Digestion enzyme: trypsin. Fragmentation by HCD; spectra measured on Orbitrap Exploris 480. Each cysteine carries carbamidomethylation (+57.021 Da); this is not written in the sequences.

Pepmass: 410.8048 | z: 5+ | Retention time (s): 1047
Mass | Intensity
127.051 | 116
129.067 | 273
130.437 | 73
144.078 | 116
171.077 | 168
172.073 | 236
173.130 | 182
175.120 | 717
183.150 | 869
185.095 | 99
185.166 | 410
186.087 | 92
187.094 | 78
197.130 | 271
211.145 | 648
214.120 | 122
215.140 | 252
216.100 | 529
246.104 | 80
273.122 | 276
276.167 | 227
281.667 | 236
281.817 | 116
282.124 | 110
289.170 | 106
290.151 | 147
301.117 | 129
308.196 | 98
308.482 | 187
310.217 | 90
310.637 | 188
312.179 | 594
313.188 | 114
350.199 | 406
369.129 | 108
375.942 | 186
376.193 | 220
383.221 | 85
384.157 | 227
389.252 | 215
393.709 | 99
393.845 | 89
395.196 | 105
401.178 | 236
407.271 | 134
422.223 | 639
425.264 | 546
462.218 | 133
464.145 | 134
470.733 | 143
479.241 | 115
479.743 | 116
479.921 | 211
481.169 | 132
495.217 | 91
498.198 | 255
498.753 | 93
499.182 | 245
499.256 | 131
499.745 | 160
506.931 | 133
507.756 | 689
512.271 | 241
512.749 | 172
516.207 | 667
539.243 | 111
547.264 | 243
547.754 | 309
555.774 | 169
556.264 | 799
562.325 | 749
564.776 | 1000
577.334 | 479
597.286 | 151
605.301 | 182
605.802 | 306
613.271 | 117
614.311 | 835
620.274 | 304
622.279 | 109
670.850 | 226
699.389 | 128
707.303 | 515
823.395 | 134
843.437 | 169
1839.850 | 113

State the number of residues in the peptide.
19 residues long.

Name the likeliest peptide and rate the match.
TNGQDPPLVNGNGSHHLHR [near certain, 99%]

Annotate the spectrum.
{"144.078": "int. NG-CO", "172.073": "int. NG", "175.120": "y1", "183.150": "int. PL-CO", "186.087": "int. GQ", "211.145": "int. PL", "214.120": "int. VN", "216.100": "b2", "273.122": "b3", "281.667": "y4++", "281.817": "y7+++", "301.117": "int. GQD", "308.196": "int. PPL", "312.179": "y2", "350.199": "y5++", "384.157": "b4-NH3", "393.709": "y6++", "401.178": "b4", "407.271": "int. PPLV", "422.223": "y7++", "425.264": "y3", "470.733": "y8-NH3++", "479.241": "y8++", "479.743": "y8++ iso1", "479.921": "y13+++", "498.198": "b5-H2O", "498.753": "y9-H2O++", "499.182": "b5-NH3", "507.756": "y9++", "512.271": "y14+++", "516.207": "b5", "555.774": "y10-H2O++", "556.264": "y10-NH3++", "562.325": "y4", "564.776": "y10++", "605.301": "y11-H2O++", "605.802": "y11-NH3++", "614.311": "y11++", "670.850": "y12++", "699.389": "y5", "823.395": "b8", "843.437": "y7"}

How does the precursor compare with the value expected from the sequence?
The m/z should be 410.8051 in theory, so the error is -0.6 ppm.

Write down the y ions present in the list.
y1, y2, y3, y4, y5, y6, y7, y8, y9, y10, y11, y12, y13 and y14.

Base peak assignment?
It is y10++ at m/z 564.776: the last 10 residues (NGNGSHHLHR), charge 2+.

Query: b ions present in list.
b2, b3, b4, b5 and b8.